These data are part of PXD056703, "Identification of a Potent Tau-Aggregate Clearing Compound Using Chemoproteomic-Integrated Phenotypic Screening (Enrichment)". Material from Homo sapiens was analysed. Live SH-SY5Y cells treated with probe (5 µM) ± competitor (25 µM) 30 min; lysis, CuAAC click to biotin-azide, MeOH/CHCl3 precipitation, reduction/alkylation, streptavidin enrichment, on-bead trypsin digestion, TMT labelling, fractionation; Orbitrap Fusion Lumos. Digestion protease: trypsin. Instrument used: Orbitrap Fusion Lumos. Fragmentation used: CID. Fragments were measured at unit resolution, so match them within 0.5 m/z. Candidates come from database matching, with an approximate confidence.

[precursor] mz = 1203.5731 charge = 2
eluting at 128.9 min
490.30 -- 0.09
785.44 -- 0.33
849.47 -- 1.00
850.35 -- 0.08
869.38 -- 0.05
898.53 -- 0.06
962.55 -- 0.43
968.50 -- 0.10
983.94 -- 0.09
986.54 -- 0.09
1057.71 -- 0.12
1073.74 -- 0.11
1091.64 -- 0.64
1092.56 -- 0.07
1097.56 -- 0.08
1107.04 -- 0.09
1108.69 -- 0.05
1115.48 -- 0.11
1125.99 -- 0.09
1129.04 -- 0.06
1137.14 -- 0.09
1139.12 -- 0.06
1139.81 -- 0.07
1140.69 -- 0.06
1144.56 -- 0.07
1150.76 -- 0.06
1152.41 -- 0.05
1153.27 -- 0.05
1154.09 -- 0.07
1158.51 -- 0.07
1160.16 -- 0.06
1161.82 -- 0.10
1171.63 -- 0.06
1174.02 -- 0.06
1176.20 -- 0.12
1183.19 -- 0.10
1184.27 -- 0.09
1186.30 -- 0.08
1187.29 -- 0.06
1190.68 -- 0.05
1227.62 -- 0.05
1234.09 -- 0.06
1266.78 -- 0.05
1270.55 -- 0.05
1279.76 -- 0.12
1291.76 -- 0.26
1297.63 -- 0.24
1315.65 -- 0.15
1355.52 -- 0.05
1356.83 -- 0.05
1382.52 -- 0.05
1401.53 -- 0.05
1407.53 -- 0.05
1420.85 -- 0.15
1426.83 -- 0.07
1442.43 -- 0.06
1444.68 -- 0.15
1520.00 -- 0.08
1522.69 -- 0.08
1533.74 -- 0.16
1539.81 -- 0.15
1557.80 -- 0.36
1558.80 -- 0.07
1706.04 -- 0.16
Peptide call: EYFGGFGEVESIELPM[Oxidation]DNK[TMT6plex]
Probability correct: 0.99
Mods: oxidation on M16 and a TMT 6/10/11-plex tag on K19 | Elemental formula: C105[13C]4H161N22[15N]O36S | Monoisotopic mass: 2405.1300 Da | Mass error: +0.7 ppm | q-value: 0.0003 | From protein: Heterogeneous nuclear ribonucleoprotein D0 (HNRNPD, Q14103) | Location: 200-218 | Taxon: Homo sapiens | Precursor neutral mass: 2405.132 Da | Stretches of unproven order: G4-F6, G7-E8, S11-I12, P15-D17, N18-K19
Peak identities: y2 490.30, y5 849.47, y6 962.55, y7 1091.64, y9 1291.76, y10 1420.85, y11 1520.00, y13 1706.04, y16++ 983.94, y17++ 1057.71, y18++ 1139.12, b9 986.54, b10 1115.48, b12 1315.65, b13 1444.68, b14 1557.80, b8-H2O 869.38, b9-H2O 968.50, b10-H2O 1097.56, b12-H2O 1297.63, b13-H2O 1426.83, b14-H2O 1539.81, y5 13C 850.35, y7 13C 1092.56, b14 13C 1558.80